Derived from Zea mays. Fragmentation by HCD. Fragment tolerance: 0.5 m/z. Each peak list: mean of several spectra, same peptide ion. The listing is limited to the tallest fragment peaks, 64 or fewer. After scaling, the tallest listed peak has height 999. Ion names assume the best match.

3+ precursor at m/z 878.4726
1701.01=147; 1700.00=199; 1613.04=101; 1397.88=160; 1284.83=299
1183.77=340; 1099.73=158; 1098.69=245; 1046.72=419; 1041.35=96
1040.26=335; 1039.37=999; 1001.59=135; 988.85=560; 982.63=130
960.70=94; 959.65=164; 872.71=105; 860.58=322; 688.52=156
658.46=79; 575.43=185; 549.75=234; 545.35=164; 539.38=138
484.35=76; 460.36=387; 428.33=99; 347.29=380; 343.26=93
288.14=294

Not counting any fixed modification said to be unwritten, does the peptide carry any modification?
No modification to report.

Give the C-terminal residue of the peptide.
That is lysine (K).

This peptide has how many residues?
The peptide has 26 residues.

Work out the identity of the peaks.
{"288.14": "y5(2+)", "347.29": "y3", "460.36": "y4", "484.35": "y14-H2O(3+)", "539.38": "b6-H2O", "575.43": "y5", "658.46": "b7", "688.52": "y6", "860.58": "y8", "872.71": "precursor-H2O(3+)", "959.65": "y9", "960.70": "y9 isotope", "988.85": "y19(2+)", "1039.37": "y20(2+)", "1046.72": "y10", "1183.77": "y11", "1284.83": "y12", "1397.88": "y13", "1613.04": "y16", "1700.00": "y17", "1701.01": "y17 isotope"}

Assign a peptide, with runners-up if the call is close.
IGETGVTYISSGALTHSVTALDISLK [0.99]

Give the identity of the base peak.
It is y20(2+) at m/z 1039.37: the last 20 residues (TYISSGALTHSVTALDISLK), charge 2+.

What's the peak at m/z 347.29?
The ion at m/z 347.29 is y3, corresponding to the last 3 residues (SLK), charge 1+.